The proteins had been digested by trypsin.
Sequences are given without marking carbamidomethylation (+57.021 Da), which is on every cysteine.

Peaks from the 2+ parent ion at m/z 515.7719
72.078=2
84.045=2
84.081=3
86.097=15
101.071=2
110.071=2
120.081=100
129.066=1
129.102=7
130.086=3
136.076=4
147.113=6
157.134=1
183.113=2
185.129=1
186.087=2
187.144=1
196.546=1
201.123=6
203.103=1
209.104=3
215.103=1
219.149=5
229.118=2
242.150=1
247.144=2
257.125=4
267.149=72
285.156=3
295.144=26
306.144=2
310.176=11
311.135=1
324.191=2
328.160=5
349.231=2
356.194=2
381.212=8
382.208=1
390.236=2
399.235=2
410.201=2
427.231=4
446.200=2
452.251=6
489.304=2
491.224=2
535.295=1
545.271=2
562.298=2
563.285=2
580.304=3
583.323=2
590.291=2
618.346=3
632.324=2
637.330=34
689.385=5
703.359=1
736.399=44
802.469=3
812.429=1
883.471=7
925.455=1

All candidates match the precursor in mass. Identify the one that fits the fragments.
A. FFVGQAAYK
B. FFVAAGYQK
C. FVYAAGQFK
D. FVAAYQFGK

Candidate A, FFVGQAAYK.

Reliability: 0.99
Assigned peaks: imm. Q-NH3 (84.045) | imm. K-NH3 (84.081) | imm. Q (101.071) | imm. F (120.081) | y1-H2O (129.102) | y1-NH3 (130.086) | imm. Y (136.076) | y1 (147.113) | internal GQ (186.087) | internal FV-CO (219.149) | internal FV (247.144) | internal GQA (257.125) | a2 (267.149) | internal VGQ (285.156) | b2 (295.144) | internal AAY (306.144) | y2 (310.176) | internal GQAA (328.160) | internal VGQA (356.194) | y3 (381.212) | y4 (452.251) | y5-NH3 (563.285) | y5 (580.304) | b6-H2O (632.324) | y6 (637.330) | b7-H2O (703.359) | y7 (736.399) | y8 (883.471)